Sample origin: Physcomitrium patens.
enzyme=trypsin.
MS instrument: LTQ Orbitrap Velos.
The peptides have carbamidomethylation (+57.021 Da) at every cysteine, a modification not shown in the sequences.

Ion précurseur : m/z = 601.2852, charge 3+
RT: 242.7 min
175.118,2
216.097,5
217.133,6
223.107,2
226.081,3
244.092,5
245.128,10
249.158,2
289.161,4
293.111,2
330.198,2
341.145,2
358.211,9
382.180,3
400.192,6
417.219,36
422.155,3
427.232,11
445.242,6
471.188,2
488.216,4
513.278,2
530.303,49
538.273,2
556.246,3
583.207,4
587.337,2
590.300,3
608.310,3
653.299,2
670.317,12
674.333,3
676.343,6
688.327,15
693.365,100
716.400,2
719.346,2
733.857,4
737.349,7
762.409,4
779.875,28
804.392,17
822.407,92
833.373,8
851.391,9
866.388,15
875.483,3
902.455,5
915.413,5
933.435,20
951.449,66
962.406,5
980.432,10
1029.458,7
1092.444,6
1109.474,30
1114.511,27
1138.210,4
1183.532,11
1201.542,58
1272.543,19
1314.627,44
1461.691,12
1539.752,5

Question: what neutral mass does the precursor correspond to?
It is 1800.834 Da, since (m/z − 1.00728) × 3 gives that value.

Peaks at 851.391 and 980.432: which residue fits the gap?
They sit 129.041 apart, and that matches glutamate (E) (residue mass 129.043).

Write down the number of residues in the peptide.
Peptide length = 14 residues.

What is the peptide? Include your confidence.
NEPFLSYEEYIQNR, 99%

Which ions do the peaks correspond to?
{"175.118": "y1", "216.097": "a2", "217.133": "PF-CO internal", "226.081": "b2-H2O", "244.092": "b2", "245.128": "PF internal", "289.161": "y2", "293.111": "YE internal", "341.145": "b3", "358.211": "PFL internal", "400.192": "y3-NH3", "417.219": "y3", "422.155": "YEE internal", "445.242": "PFLS internal", "471.188": "b4-NH3", "488.216": "b4", "513.278": "y4-NH3", "530.303": "y4", "608.310": "PFLSY internal", "670.317": "b6-H2O", "676.343": "y5-NH3", "688.327": "b6", "693.365": "y5", "737.349": "PFLSYE internal", "779.875": "y12 2+", "804.392": "y6-H2O", "822.407": "y6", "833.373": "b7-H2O", "851.391": "b7", "933.435": "y7-H2O", "951.449": "y7", "980.432": "b8", "1092.444": "b9-NH3", "1109.474": "b9", "1114.511": "y8", "1183.532": "y9-H2O", "1201.542": "y9", "1272.543": "b10", "1314.627": "y10", "1461.691": "y11"}

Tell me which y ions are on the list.
y1, y2, y3, y4, y5, y6, y7, y8, y9, y10, y11 and y12.

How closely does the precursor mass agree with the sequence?
The theoretical m/z is 601.2846, which gives an error of +1.0 ppm.